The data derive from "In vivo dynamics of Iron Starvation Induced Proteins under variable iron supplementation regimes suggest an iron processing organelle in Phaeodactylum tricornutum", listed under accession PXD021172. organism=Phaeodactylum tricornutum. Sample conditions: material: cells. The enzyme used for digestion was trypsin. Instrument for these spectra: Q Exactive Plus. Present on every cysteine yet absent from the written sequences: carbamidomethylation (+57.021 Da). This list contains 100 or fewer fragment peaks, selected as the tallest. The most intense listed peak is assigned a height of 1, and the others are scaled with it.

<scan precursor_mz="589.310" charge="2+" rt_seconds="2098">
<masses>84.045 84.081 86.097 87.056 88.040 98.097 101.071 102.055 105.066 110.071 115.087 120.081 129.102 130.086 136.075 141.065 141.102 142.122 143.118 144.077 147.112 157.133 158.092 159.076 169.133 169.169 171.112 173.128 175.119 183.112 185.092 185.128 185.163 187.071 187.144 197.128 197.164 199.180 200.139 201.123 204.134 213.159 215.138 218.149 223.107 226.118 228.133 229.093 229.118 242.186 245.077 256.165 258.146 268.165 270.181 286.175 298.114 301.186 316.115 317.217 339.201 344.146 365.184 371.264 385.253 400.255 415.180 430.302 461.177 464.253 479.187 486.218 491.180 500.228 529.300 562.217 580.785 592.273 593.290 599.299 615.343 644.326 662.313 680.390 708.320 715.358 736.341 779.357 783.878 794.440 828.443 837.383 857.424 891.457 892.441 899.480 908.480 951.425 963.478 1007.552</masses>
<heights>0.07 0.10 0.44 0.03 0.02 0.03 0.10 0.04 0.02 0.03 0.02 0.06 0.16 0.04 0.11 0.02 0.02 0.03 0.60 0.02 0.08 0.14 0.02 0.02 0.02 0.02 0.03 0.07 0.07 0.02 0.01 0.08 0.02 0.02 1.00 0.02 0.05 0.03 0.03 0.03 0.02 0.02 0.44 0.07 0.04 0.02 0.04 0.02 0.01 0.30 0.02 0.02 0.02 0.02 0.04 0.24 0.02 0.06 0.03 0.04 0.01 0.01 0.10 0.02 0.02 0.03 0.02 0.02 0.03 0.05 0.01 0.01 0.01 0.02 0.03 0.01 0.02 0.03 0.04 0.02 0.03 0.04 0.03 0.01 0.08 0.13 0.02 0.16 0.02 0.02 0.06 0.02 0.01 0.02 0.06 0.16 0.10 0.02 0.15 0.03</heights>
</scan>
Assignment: TIAIADEVM[Oxidation]AK
Confidence in the match: 0.99
Elemental formula: C50H88N12O18S
Explained intensity: 62%
Cleavages seen: 9 of 10
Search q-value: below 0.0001
From protein: glutamate-1-semialdehyde 2,1-aminomutase (PTTT1_LOCUS9835, A0A8J9S1V9)
Position in protein: 401-411
Precursor neutral mass: 1176.605 Da
Stretches of unproven order: T1-I2
Peak labels: {"y1": 147.112, "y2": 218.149, "y3": 365.184, "y4": 464.253, "y5": 593.290, "y6": 708.320, "y7": 779.357, "y8": 892.441, "y9": 963.478, "b2": 215.138, "b3": 286.175, "y1-H2O": 129.102, "y1-NH3": 130.086, "y2-H2O": 200.139, "y2-NH3": 201.123, "y3-CH4SO": 301.186, "y4-CH4SO": 400.255, "y6-CH4SO": 644.326, "y7-CH4SO": 715.358, "y8-CH4SO": 828.443, "y9-CH4SO": 899.480, "b2-H2O": 197.128, "b3-H2O": 268.165, "a2": 187.144, "internal-IA-CO": 157.133, "internal-AD-CO": 159.076, "internal-IA": 185.128, "internal-AD": 187.071, "internal-EV": 229.118, "internal-DE": 245.077, "internal-AIA": 256.165, "internal-ADE": 316.115, "internal-DEV": 344.146, "internal-ADEV": 415.180, "internal-DEVM[Oxidation]": 491.180, "immonium E-H2O": 84.045, "immonium K-NH3": 84.081, "immonium L/I": 86.097, "immonium D": 88.040, "immonium E": 102.055}